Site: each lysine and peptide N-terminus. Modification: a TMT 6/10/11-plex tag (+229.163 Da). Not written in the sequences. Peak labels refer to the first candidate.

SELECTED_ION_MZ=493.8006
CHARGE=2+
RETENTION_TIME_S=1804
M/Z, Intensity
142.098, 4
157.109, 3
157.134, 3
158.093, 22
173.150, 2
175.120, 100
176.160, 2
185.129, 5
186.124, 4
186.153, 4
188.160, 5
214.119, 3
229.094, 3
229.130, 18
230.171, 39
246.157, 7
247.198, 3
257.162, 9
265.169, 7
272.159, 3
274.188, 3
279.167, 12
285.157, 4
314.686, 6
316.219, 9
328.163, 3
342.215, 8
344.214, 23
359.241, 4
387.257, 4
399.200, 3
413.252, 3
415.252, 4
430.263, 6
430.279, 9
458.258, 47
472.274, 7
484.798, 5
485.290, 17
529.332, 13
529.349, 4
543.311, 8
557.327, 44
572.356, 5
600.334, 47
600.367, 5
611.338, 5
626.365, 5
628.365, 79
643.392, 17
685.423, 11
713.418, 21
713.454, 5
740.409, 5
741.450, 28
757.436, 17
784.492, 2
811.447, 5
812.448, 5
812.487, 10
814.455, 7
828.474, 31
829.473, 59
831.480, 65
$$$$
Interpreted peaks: {"175.120": "y1", "628.365": "b4", "458.258": "b2", "557.327": "b3", "230.171": "cleaved tag", "741.450": "b5", "344.214": "b1", "158.093": "y1-NH3", "229.130": "y2-NH3", "643.392": "y6", "485.290": "p-NH3++", "529.332": "a3", "812.487": "b6", "430.279": "y4", "316.219": "a1", "342.215": "y3-NH3", "246.157": "y2", "430.263": "a2", "484.798": "p-H2O++", "713.454": "a5", "600.367": "a4", "185.129": "internal AL", "626.365": "y6-NH3", "611.338": "b4-NH3", "186.124": "internal NV-CO", "285.157": "internal NVA", "359.241": "y3", "529.349": "y5", "214.119": "internal NV", "157.134": "internal AL-CO", "157.109": "y1-H2O", "413.252": "y4-NH3", "784.492": "a6"}
Plausible peptides:
1. NNVALAR [0.99]
Modifications: only the fixed ones | Chemical formula: C39[13C]4H76N13[15N]O12 | Precursor mass error: -0.5 ppm | Share of listed intensity explained: 60% | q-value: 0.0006

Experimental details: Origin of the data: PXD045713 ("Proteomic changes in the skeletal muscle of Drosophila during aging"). Origin (species): Drosophila melanogaster. Recorded for this sample: run type: fraction series; strain: w1118; material: thorax (skeletal muscle), male; mixed conditions: age 1 week and 8 weeks; fraction: 14. Proteolytic enzyme: trypsin. The fragmentation method was HCD, and the measurements were made on Orbitrap Fusion.